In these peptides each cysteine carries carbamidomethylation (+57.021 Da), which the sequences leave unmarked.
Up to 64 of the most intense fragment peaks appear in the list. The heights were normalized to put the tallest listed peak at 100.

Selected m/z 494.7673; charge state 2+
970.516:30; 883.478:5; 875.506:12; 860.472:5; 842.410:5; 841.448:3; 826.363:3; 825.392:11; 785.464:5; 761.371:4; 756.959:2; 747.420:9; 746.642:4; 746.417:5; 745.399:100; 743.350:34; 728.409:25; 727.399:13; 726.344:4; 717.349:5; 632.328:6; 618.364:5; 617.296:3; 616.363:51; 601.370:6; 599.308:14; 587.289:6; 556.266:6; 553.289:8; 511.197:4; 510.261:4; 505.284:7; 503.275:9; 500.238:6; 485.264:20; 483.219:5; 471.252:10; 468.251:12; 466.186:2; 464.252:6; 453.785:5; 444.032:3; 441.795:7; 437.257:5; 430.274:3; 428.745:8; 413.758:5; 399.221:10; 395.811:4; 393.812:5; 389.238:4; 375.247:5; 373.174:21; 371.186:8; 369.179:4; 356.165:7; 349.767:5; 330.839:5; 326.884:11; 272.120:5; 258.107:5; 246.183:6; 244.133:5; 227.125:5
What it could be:
- DKEIEQVK 99%
Modified residues: none; Chemical formula: C42H73N11O16; Calculated mass: 987.5237 Da; Precursor error: -3.7 ppm; Explained intensity: 49%; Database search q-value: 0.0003
Identified fragments:
970.516:30 "none"; 883.478:5 "none"; 875.506:12 "none"; 860.472:5 "none"; 842.410:5 "b(7)"; 841.448:3 "none"; 826.363:3 "none"; 825.392:11 "b(7)-NH3"; 785.464:5 "none"; 761.371:4 "none"; 756.959:2 "none"; 747.420:9 "none"; 746.642:4 "none"; 746.417:5 "none"; 745.399:100 "y(6)"; 743.350:34 "b(6)"; 728.409:25 "none"; 727.399:13 "y(6)-H2O"; 726.344:4 "b(6)-NH3"; 717.349:5 "none"; 632.328:6 "none"; 618.364:5 "none"; 617.296:3 "none"; 616.363:51 "y(5)"; 601.370:6 "none"; 599.308:14 "none"; 587.289:6 "none"; 556.266:6 "none"; 553.289:8 "none"; 511.197:4 "none"; 510.261:4 "none"; 505.284:7 "none"; 503.275:9 "y(4)"; 500.238:6 "none"; 485.264:20 "y(4)-H2O"; 483.219:5 "none"; 471.252:10 "none"; 468.251:12 "b(4)-H2O"; 466.186:2 "none"; 464.252:6 "none"; 453.785:5 "none"; 444.032:3 "none"; 441.795:7 "none"; 437.257:5 "y(7)++"; 430.274:3 "none"; 428.745:8 "y(7)-NH3++"; 413.758:5 "none"; 399.221:10 "none"; 395.811:4 "none"; 393.812:5 "none"; 389.238:4 "none"; 375.247:5 "none"; 373.174:21 "b(3)"; 371.186:8 "none"; 369.179:4 "none"; 356.165:7 "none"; 349.767:5 "none"; 330.839:5 "none"; 326.884:11 "none"; 272.120:5 "none"; 258.107:5 "int EQ"; 246.183:6 "y(2)"; 244.133:5 "b(2)"; 227.125:5 "none"

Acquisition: Digestion: trypsin. The mass spectrometer used for acquisition was timsTOF Pro.